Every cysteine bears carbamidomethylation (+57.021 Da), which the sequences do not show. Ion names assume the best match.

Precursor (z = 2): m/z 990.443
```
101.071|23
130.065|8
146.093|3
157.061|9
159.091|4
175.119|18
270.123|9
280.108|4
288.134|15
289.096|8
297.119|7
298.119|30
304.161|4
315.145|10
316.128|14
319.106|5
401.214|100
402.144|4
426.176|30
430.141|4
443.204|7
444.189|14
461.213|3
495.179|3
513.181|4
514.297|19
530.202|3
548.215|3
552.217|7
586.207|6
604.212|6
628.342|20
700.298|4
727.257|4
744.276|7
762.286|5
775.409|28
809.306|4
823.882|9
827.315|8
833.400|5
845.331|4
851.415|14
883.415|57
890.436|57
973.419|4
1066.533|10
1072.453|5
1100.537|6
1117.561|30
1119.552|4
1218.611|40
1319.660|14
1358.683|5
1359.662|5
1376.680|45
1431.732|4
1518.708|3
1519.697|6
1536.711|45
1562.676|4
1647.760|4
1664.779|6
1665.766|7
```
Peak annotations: y_1 (175.12); y_2 (304.16); y_3 (401.21); y_4 (514.30); y_5 (628.34); y_6 (775.41); y_7 (890.44); y_9 (1117.56); y_10 (1218.61); y_11 (1319.66); y_12 (1376.68); y_13 (1536.71); y_14 (1664.78); b_2 (316.13); b_3 (444.19); b_4 (604.21); b_6 (762.29); y_9-NH3 (1100.54); y_12-NH3 (1359.66); y_13-H2O (1518.71); y_14-H2O 2+ (823.88); b_2-H2O (298.12); b_3-H2O (426.18); b_4-H2O (586.21); b_6-H2O (744.28); b_7-H2O (845.33); b_9-H2O (1072.45); a_2 (288.13); QC internal (289.10); WQ internal (315.15); CGT internal (319.11); immonium Q (101.07); immonium W (159.09)
Best hit: EWQCGTTQVDFNLPER, high, 90%
Mods: only the fixed ones
Theoretical neutral mass: 1978.8843 Da
Bond coverage: 13 of 15
Measured neutral mass: 1978.871 Da

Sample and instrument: The sample was digested using trypsin. Run on Orbitrap Exploris 480, fragmented with HCD.